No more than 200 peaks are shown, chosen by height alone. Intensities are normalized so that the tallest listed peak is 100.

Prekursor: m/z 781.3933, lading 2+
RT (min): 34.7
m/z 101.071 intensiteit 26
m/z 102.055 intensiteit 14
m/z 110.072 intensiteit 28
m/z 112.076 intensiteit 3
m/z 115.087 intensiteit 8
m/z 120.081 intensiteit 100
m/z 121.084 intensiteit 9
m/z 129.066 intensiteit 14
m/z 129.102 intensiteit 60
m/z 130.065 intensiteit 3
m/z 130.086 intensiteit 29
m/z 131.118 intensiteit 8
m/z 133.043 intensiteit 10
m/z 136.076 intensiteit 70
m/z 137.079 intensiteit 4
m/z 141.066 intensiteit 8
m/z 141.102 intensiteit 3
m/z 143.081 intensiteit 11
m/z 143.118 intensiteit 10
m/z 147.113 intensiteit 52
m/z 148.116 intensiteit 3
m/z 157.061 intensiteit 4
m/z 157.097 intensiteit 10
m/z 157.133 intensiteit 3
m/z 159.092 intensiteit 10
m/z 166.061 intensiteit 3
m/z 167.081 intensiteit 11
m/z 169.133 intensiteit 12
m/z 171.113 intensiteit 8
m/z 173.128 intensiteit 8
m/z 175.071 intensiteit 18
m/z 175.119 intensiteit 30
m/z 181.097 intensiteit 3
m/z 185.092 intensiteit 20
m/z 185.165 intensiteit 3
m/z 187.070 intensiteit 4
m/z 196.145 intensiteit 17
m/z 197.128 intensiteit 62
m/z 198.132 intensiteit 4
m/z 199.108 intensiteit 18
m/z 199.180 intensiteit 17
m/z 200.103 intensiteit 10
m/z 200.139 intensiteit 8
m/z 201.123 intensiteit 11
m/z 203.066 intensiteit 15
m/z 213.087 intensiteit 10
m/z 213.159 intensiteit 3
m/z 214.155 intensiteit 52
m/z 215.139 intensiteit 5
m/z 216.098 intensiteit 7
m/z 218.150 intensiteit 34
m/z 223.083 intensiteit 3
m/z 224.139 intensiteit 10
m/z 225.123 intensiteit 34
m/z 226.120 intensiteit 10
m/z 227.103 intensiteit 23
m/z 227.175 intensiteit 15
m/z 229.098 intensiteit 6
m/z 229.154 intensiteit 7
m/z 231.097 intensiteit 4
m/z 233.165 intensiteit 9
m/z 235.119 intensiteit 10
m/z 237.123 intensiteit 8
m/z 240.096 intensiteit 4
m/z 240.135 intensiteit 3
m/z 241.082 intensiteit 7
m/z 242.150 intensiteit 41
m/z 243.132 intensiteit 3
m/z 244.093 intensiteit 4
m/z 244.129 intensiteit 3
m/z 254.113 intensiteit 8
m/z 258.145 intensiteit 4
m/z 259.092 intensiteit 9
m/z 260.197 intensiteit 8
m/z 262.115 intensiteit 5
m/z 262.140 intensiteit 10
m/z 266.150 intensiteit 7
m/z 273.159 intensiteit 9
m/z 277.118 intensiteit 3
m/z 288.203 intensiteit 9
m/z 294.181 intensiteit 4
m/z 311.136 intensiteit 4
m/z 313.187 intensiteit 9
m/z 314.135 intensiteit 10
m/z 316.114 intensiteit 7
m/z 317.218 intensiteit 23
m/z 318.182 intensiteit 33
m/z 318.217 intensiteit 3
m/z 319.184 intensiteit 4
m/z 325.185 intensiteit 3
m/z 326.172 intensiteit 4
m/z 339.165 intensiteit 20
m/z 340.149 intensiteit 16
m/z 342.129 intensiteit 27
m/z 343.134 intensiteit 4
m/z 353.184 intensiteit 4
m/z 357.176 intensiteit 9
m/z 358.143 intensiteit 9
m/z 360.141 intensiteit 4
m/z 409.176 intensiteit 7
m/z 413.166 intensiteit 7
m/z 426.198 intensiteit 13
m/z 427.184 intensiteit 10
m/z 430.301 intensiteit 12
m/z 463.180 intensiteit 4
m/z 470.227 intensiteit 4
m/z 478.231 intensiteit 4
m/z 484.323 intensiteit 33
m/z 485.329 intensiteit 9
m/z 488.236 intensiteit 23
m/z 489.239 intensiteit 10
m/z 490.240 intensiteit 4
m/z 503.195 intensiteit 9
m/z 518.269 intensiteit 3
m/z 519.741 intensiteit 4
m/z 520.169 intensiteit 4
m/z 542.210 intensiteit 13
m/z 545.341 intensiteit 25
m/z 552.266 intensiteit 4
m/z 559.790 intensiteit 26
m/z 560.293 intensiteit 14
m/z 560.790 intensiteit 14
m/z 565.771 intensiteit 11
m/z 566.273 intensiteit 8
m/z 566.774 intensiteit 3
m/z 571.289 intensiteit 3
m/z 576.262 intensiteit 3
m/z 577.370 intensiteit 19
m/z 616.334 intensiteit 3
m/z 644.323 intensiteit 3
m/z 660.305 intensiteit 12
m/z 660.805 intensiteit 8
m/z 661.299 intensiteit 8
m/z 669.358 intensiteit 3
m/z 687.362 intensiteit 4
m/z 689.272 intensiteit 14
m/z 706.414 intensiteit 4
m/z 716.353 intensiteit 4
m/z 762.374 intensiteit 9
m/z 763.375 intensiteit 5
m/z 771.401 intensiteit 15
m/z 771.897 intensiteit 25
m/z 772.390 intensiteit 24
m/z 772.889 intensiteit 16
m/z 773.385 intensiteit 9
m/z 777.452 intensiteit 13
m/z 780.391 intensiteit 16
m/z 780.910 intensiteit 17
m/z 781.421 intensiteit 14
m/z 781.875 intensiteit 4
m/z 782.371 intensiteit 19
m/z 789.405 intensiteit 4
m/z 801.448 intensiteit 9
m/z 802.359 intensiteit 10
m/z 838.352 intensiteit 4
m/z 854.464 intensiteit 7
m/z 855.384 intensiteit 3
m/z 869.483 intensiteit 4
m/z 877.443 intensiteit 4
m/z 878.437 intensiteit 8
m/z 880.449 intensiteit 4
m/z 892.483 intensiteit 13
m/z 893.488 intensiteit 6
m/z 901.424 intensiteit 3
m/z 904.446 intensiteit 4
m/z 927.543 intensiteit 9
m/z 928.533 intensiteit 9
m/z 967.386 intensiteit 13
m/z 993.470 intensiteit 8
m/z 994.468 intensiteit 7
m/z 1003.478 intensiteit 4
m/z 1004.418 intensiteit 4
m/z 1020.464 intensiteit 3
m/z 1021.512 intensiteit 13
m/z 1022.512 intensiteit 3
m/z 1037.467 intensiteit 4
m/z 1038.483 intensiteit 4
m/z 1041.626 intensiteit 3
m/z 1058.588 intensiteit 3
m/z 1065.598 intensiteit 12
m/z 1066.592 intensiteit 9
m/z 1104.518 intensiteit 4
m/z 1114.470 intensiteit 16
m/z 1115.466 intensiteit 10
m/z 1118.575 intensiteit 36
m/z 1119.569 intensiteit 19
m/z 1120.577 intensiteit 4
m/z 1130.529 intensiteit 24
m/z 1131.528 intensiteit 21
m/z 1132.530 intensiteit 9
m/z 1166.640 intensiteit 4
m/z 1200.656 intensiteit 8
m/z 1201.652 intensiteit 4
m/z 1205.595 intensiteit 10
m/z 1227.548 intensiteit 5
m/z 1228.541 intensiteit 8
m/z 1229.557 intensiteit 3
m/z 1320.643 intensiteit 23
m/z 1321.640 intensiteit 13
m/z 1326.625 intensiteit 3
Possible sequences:
1. QLDSPEDAEFIVAK: 0.99
Modifications: none; Formula: C69H108N16O25; Calculated mass: 1560.7672 Da; From protein: 26S proteasome non-ATPase regulatory subunit 3 (PSMD3, O43242); Organism: Homo sapiens
Peak labels: 120.08 imm. F, 129.10 y1-H2O, 214.16 a2, 147.11 y1, 242.15 b2, 1118.58 y10, 225.12 b2-NH3, 218.15 y2, 130.09 y1-NH3, 342.13 int(PED), 559.79 y10++, 101.07 a1, 317.22 y3, 1320.64 y12, 339.17 b3-H2O, 1119.57 y10 isotope, 577.37 y5, 1114.47 b10-H2O, 340.15 b3-NH3, 102.06 imm. E, 560.29 y10++ isotope, 560.79 y10++ 2nd isotope, 1321.64 y12 isotope, 777.45 y7, 426.20 b4-H2O, 892.48 y8, 1021.51 y9, 542.21 int(PEDAE), 430.30 y4, 201.12 y2-NH3, 427.18 b4-NH3, 1115.47 b10-H2O isotope, 1205.60 y11, 314.14 int(SPE), 224.14 b2-H2O, 121.08 imm. F isotope, 357.18 b3, 1228.54 b11-NH3, 200.14 y2-H2O, 413.17 int(PEDA), 316.11 int(EDA), 893.49 y8 isotope, 1227.55 b11-H2O, 1120.58 y10 2nd isotope, 463.18 int(DAEF), 706.41 y6, 838.35 b8-H2O, 343.13 int(PED) isotope, 148.12 y1 isotope, 1022.51 y9 isotope, 1326.63 b12-H2O

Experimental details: The sample was taken from Homo sapiens. Conditions of this sample: run type: fraction series; strain: HCCLM3; material: cells; health: hepatocellular carcinoma; method: Q Exactive, data-dependent LC-MS/MS. Fragmentation used: HCD.